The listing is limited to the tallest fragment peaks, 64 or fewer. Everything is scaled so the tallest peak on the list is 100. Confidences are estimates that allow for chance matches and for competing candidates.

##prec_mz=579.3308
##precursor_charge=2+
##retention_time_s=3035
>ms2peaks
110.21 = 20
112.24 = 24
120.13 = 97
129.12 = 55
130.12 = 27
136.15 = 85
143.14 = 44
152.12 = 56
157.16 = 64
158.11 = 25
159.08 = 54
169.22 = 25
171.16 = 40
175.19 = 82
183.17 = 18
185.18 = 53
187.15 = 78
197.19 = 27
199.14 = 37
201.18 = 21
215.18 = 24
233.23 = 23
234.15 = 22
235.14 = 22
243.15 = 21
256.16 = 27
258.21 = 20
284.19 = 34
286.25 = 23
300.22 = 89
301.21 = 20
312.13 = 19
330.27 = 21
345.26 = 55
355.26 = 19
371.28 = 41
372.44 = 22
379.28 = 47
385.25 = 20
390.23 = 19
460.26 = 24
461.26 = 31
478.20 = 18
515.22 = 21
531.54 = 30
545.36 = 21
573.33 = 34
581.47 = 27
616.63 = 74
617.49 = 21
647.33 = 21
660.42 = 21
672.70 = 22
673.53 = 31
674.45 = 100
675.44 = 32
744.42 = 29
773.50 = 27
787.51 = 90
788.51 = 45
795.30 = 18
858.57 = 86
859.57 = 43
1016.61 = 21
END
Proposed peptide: DALALTLDAVR
Confidence: 99%
Modified residues: none
Chemical formula: C50H88N14O17
Error: +1.6 ppm
Share of listed intensity explained: 39%
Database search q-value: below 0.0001
Source protein: SUF system FeS cluster assembly SufBD core domain-containing protein (ynhC, A0A9Q7ECM4)
Marked peaks: {"y1-18": 157.16, "a2": 159.08, "y1": 175.19, "b2": 187.15, "y2-18": 256.16, "b3": 300.22, "y3": 345.26, "b4": 371.28, "y4": 460.26, "y5": 573.33, "y6": 674.45, "y6 M+1": 675.44, "y7": 787.51, "y7 M+1": 788.51, "y8": 858.57, "y8 M+1": 859.57}

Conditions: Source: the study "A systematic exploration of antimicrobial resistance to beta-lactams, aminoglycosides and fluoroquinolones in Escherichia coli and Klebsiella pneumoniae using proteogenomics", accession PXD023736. The sample analysed here came from Escherichia coli. Sample conditions: material: cell pellet; medium: Mueller-Hinton II broth; time: overnight culture. Digestion protease: trypsin. Precursors were fragmented using HCD; instrument: Orbitrap Fusion Lumos. The fragment scans are low resolution (about ±0.5 m/z).